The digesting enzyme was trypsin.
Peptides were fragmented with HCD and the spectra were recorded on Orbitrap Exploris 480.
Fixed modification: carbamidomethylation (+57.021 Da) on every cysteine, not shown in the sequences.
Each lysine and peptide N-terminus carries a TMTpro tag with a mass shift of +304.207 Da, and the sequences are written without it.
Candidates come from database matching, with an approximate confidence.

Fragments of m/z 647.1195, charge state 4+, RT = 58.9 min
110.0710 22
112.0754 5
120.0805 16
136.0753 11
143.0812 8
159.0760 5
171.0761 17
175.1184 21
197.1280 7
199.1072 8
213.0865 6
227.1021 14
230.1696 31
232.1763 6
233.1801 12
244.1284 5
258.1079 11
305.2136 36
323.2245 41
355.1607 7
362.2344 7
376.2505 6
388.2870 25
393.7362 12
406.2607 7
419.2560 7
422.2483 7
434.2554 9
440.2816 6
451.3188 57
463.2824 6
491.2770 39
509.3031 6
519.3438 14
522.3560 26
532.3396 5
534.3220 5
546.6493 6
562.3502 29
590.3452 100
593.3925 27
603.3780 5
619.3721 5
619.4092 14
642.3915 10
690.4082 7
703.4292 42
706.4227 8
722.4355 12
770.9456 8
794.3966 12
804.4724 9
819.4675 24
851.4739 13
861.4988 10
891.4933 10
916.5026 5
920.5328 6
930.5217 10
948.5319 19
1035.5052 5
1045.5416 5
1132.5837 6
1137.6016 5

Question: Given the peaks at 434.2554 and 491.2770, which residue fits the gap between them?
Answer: The gap equals 57.0216 and corresponds to glycine (G), which has a residue mass of 57.0215.

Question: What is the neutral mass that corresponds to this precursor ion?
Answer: In daltons, 2584.449, from (m/z − 1.00728) × 4.

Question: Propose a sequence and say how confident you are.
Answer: EGVLTGSPEQKEEAAK
Reliability: 99%

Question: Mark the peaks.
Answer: 590.3452 b3, 451.3188 y1, 703.4292 b4, 491.2770 b2, 305.2136 whole tag, 562.3502 a3, 593.3925 y3, 522.3560 y2, 819.4675 y9^2, 948.5319 b7, 227.1021 int. PE, 851.4739 y5, 722.4355 y4, 258.1079 int. EQ, 891.4933 y11^2, 861.4988 b6, 642.3915 y6^2, 930.5217 b7-H2O, 804.4724 b5, 434.2554 b1, 199.1072 int. PE-CO, 770.9456 y8^2, 706.4227 y7^2, 143.0812 int. AA, 406.2607 a1, 355.1607 int. PEQ, 690.4082 int. EQK, 920.5328 a7, 463.2824 a2, 546.6493 y9^3, 1045.5416 int. PEQKEE, 159.0760 int. TG, 916.5026 int. PEQKE

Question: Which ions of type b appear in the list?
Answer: b1, b2, b3, b4, b5, b6 and b7.